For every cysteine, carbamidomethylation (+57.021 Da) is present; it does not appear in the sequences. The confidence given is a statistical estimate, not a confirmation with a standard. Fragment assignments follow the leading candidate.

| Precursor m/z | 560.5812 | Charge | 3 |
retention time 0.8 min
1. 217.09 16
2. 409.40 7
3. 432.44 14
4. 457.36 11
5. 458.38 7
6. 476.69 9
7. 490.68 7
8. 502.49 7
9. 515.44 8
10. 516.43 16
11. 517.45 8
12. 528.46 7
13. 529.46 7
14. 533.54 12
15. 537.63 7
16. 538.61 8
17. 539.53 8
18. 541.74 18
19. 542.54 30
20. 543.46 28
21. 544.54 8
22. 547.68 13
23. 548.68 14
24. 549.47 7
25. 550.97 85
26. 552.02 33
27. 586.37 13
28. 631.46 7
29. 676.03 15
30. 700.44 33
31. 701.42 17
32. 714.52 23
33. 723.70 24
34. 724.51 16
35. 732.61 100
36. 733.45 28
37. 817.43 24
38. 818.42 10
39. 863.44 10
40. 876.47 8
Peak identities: 457.36 -> y(3) +FYK | 586.37 -> y(4) +E | 700.44 -> y(5) +N | 863.44 -> y(6) +Y | 432.44 -> y(6)^2+ | 676.03 -> y(10)^2+ | 732.61 -> y(11)^2+ +I | 217.09 -> b(2) +SE | 817.43 -> b(7) | 409.40 -> b(7)^2+ | 490.68 -> b(8)^2+ +Y | 547.68 -> b(9)^2+ +N | 701.42 -> y(5) 13C | 818.42 -> b(7) 13C
Rank 1: SEIKDDEYNEFYK, probability 99%
Modified residues: none; Precursor mass error: -8.6 ppm; Intensity explained: 40%; Cleavages seen: 6 of 12; Stretches of unproven order: S1-E2, K4-E7, F11-K13

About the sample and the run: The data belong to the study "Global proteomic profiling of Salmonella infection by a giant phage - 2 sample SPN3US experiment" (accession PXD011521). Digestion was done with trypsin. Mass spectrometer used: LTQ Orbitrap Velos. Low-resolution MS/MS; allow 0.5 m/z on fragment masses.